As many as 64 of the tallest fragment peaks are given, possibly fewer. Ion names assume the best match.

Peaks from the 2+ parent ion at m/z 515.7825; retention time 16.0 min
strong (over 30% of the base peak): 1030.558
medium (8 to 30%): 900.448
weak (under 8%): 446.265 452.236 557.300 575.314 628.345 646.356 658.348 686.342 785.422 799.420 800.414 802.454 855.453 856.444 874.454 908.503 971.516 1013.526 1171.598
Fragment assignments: {"y4": 446.265, "y5 +E": 575.314, "y6 +A": 646.356, "y7 +R": 802.454, "b6": 686.342, "b7 +L": 799.420, "b8 +G": 856.444, "y5-H2O": 557.300, "y6-H2O": 628.345, "y7-NH3": 785.422, "y8-NH3": 900.448, "a6": 658.348, "precursor": 1030.558}
Ranking:
  IDRAETLGR [confident]
PTMs: none
Precursor mass error: -6.1 ppm
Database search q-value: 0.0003
Protein: Envoplakin (EVPL, Q92817)
Species: Homo sapiens
Neutral mass: 1029.550 Da
Order not shown by the fragments: I1-D2

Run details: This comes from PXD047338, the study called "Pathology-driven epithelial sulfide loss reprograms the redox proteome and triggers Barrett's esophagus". Sampled organism(s): Homo sapiens. Conditions of this sample: material: esophageal biopsy. Proteins were proteolysed with trypsin. The measurements were made on timsTOF Pro 2.